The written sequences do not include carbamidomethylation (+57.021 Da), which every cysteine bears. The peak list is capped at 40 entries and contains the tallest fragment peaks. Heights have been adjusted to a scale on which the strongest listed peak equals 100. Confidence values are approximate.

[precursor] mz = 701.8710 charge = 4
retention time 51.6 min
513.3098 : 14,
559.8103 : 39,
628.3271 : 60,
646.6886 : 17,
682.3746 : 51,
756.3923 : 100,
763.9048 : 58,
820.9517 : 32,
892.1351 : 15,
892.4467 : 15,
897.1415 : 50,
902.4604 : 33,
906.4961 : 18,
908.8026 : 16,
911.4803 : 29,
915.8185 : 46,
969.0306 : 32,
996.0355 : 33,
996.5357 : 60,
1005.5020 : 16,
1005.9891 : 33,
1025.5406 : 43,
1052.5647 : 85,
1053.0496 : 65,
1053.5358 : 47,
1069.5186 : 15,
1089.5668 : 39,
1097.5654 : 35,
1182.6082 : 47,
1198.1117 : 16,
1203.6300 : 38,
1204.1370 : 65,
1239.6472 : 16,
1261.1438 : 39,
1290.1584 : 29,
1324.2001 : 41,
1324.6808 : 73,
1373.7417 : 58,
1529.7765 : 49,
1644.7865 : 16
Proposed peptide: IPGDLDQEPSLLYADLDHLALSRPR - high
Formula: C124H198N34O40 | Mass error: +1.6 ppm
Peak assignments:
513.3098	c5
628.3271	c6
682.3746	y12^2+
756.3923	c7
763.9048	y13^2+
892.4467	z24^3+
969.0306	y17^2+
1005.5020	c18^2+
1025.5406	z18^2+
1053.5358	b19^2+
1069.5186	c10
1089.5668	z19^2+
1097.5654	y19^2+
1182.6082	c11
1203.6300	z21^2+
1204.1370	z21^2+ 13C
1261.1438	z22^2+
1324.2001	c24^2+
1529.7765	c14
1644.7865	c15

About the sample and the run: Recorded for this sample: run type: standard; material: synthetic tryptic peptide pool. Peptides were fragmented with EThcD and the spectra were recorded on Orbitrap Fusion ETD. Origin: chemical peptide synthesis.